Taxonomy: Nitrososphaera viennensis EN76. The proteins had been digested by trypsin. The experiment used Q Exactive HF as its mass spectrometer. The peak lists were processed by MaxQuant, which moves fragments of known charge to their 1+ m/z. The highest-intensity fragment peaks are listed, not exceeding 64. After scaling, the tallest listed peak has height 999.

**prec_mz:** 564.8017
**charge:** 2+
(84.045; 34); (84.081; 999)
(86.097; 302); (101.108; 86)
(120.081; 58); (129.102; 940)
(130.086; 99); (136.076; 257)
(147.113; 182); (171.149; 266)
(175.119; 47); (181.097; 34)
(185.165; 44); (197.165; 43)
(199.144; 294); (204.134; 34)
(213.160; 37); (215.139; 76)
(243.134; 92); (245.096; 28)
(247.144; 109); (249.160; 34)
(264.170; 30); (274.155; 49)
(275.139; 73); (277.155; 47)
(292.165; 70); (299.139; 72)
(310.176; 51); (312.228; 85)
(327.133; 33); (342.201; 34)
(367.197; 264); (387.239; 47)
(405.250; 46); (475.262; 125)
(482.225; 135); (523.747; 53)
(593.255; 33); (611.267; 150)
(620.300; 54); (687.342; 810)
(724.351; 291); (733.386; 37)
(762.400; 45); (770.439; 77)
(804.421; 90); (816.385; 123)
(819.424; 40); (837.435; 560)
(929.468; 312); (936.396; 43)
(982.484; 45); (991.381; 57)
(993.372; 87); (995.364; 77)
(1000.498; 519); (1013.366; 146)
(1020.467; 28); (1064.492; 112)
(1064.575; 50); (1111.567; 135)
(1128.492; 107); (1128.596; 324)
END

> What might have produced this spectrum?
KYLLEN[Deamidated]GYK - 99%

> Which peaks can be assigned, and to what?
{"imm. K-17": 84.081, "y1-18": 129.102, "y7": 837.435, "y8": 1000.498, "precursor": 1128.596, "imm. L/I": 86.097, "y6": 724.351, "y3": 367.197, "imm. Y": 136.076, "y1": 147.113, "y5": 611.267, "y4": 482.225, "y1-17": 130.086, "a1": 101.108, "b2-17": 275.139, "b2": 292.165, "y2": 310.176, "b2-18": 274.155, "b3-18": 387.239, "b3": 405.250, "b8": 982.484, "b6": 762.400, "b7": 819.424, "imm. E-18": 84.045, "y5-18": 593.255, "a2": 264.170}

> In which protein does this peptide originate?
ABC uptake transporter, substrate-binding protein (NVIE_024150, A0A060HND3), residues 175 to 183.